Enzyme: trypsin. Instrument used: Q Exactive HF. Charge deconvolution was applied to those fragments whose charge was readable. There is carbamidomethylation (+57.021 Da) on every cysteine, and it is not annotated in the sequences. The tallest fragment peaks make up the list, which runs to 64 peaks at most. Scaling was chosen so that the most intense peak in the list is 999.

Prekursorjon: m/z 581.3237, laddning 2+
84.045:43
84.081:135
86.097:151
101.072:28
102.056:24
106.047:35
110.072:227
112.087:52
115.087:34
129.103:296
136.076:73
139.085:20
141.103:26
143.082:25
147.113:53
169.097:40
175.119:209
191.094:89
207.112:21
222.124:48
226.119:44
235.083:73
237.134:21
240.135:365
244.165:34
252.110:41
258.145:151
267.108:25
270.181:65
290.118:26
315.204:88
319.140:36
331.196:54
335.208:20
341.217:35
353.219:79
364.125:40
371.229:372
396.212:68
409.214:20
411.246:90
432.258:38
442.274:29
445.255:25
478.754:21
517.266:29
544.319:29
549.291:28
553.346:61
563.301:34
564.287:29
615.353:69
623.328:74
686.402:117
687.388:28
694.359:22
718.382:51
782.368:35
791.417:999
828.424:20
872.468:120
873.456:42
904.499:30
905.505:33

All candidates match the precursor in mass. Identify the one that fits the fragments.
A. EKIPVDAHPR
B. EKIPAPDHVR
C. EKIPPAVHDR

The peptide is EKIPAPDHVR (B). Series b and y, matched ions: 7 for A, 9 for B and 7 for C.

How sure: 0.99
Annotated peaks: 84.045 (E-H2O immonium), 84.081 (K-NH3 immonium), 86.097 (L/I immonium), 102.056 (a1), 110.072 (H immonium), 112.087 (R-NH3 immonium), 141.103 (internal PA-CO), 169.097 (internal PA), 175.119 (y1), 237.134 (internal HV), 240.135 (b2-H2O), 258.145 (b2), 353.219 (b3-H2O), 371.229 (b3), 396.212 (y7++), 411.246 (y3), 623.328 (y5), 694.359 (y6), 791.417 (y7), 904.499 (y8), 905.505 (y8 isotope)